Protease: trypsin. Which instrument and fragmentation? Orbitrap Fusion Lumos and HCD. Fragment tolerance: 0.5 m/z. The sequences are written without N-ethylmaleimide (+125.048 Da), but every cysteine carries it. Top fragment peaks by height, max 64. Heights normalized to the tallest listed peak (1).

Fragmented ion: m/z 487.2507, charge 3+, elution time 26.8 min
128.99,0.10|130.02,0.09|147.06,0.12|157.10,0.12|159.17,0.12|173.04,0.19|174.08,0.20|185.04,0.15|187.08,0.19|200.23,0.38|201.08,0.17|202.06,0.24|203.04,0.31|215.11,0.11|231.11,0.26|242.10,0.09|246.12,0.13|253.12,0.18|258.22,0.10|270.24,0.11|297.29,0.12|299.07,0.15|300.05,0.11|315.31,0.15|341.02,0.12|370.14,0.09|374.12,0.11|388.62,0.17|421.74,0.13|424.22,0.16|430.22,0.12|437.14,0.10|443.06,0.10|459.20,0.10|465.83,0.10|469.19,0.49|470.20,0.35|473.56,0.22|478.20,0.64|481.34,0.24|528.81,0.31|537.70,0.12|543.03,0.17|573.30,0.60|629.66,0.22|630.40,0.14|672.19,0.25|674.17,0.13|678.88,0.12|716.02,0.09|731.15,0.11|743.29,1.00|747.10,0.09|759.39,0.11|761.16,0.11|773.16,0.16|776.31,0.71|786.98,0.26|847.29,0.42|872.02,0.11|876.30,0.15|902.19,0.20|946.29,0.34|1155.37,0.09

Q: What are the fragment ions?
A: 147.06: y1, 776.31: y6, 388.62: y6²⁺, 847.29: y7, 424.22: y7²⁺, 946.29: y8, 473.56: y8²⁺, 537.70: y9²⁺, 573.30: y10²⁺, 629.66: y11²⁺, 202.06: b2, 128.99: y1-H2O, 528.81: y9-H2O²⁺, 185.04: b2-NH3, 174.08: a2, 481.34: precursor-H2O³⁺

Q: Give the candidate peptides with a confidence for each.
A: {"NSIAQVAPHYTMK": "99%"}

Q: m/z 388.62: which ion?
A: The ion observed at m/z 388.62 is y6²⁺. It represents the last 6 residues (PHYTMK), charge 2+.

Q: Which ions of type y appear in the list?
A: y1, y6, y7, y8, y9, y10 and y11.

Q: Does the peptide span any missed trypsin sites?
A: Missed sites: 0.

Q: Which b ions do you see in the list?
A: b2.